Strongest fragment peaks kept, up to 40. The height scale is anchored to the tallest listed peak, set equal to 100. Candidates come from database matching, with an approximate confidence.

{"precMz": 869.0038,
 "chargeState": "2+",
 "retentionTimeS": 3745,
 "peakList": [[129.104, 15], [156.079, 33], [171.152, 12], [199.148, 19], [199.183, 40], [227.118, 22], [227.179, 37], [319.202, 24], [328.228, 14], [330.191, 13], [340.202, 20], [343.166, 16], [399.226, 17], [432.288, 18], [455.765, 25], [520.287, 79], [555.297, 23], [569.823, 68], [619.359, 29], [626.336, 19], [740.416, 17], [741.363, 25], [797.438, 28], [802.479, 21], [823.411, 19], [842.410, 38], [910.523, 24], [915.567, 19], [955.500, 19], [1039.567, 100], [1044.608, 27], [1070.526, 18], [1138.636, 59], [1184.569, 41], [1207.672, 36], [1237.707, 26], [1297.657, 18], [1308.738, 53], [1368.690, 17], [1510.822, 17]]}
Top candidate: LLTTTYEIEQILTAK (almost certain)
Monoisotopic mass: 1735.9608 Da; Precursor mass error: +18.6 ppm; Explained intensity: 23%; Bonds covered: 8 of 14; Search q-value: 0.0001
Peak assignments:
129.10  y1-H2O+
199.18  a2+
227.18  b2+
319.20  y3+
328.23  b3+
432.29  y4+
802.48  y7+
915.57  y8+
1044.61  y9+
1207.67  y10+
1510.82  y13+

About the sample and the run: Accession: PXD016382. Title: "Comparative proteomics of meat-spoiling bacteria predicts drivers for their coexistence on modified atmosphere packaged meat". The sample: material: bacterial cells; medium: meat simulation medium; time: exponential growth phase. Digestion of the proteins employed trypsin. The mass spectrometer used was Q Exactive HF-X, with HCD as the fragmentation method.